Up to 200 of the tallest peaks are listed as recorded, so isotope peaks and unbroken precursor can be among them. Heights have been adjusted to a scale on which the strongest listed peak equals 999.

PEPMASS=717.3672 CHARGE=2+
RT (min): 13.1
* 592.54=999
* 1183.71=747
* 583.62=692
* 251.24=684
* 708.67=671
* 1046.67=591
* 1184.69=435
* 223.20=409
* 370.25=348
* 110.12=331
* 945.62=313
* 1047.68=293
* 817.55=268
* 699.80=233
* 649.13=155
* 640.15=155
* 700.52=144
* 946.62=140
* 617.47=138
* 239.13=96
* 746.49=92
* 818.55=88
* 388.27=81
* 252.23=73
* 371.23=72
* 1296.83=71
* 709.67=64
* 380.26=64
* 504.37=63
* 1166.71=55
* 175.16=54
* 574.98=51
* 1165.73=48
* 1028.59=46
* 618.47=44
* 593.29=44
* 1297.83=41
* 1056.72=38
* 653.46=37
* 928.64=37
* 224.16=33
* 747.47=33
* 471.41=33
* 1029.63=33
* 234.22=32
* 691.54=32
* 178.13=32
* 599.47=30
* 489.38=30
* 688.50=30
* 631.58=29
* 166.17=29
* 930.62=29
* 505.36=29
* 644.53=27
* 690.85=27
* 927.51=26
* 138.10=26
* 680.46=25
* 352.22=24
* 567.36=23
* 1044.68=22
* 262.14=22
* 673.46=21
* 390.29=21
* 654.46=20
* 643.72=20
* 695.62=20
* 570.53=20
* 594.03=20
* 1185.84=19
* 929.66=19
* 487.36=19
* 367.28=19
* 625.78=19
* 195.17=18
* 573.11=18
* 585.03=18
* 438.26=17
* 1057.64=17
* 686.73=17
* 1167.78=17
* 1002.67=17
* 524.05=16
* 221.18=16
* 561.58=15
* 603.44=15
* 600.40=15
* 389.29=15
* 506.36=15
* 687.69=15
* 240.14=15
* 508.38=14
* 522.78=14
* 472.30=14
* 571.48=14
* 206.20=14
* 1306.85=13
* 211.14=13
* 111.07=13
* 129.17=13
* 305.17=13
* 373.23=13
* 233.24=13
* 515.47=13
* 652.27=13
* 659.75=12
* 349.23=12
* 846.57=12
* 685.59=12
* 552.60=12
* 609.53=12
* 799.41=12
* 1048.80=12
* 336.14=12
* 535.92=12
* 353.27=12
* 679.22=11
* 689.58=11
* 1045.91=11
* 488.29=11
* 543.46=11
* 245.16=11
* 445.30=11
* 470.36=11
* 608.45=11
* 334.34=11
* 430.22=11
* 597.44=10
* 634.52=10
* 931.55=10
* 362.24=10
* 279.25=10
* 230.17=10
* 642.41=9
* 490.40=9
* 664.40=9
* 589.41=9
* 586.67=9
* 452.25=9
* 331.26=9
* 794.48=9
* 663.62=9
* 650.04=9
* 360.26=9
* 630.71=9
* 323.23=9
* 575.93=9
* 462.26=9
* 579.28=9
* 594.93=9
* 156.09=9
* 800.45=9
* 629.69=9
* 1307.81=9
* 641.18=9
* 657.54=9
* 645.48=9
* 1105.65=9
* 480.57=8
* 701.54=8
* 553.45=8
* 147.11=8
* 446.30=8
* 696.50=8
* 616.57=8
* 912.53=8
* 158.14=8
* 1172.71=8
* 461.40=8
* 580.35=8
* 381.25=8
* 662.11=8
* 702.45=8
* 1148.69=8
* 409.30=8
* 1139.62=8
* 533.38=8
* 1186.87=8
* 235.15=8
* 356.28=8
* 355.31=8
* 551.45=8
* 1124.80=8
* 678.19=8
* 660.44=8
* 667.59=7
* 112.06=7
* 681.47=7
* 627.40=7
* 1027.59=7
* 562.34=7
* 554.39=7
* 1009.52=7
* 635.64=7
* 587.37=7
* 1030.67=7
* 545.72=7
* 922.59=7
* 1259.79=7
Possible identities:
- HLHTQAEINQSR [confident]
Elemental formula: C59H96N22O20
Calculated mass: 1432.7171 Da
Mass error: +1.9 ppm
Explained intensity: 72%
Backbone bonds with an ion: 9 of 11
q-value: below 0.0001
Protein match: Uncharacterized protein (TGME49_307020, A0A125YMY2)
Residues: 231-242
Protein's organism: Toxoplasma gondii
Neutral mass: 1432.720 Da
Fragment ions: 175.16 = y1; 223.20 = a2; 234.22 = b2-NH3; 251.24 = b2; 262.14 = y2; 370.25 = b3-H2O; 371.23 = b3-H2O M+1; 388.27 = b3; 389.29 = b3 M+1; 390.29 = y3; 471.41 = b4-H2O; 472.30 = b4-H2O M+1; 489.38 = b4; 490.40 = b4 M+1; 504.37 = y4; 505.36 = y4 M+1; 583.62 = y10-H2O^2; 592.54 = y10^2; 617.47 = y5 or b5; 640.15 = y11-H2O^2; 649.13 = y11^2; 688.50 = b6; 689.58 = b6 M+1; 708.67 = prec-H2O^2; 746.49 = y6; 747.47 = y6 M+1; 817.55 = y7 or b7; 927.51 = y8-H2O; 928.64 = y8-NH3; 929.66 = y8-NH3 M+1; 930.62 = b8; 931.55 = b8 M+1; 945.62 = y8; 946.62 = y8 M+1; 1028.59 = y9-H2O; 1044.68 = b9; 1046.67 = y9; 1047.68 = y9 M+1; 1165.73 = y10-H2O; 1166.71 = y10-NH3; 1167.78 = y10-NH3 M+1; 1183.71 = y10; 1184.69 = y10 M+1; 1296.83 = y11; 1297.83 = y11 M+1

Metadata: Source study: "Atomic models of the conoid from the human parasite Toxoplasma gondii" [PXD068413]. The specimen is from Toxoplasma gondii. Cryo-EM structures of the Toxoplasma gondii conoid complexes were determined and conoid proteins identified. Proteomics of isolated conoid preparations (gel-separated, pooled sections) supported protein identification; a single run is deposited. The protease here was trypsin. The data come from Orbitrap Eclipse. Fragments were measured at unit resolution, so match them within 0.5 m/z.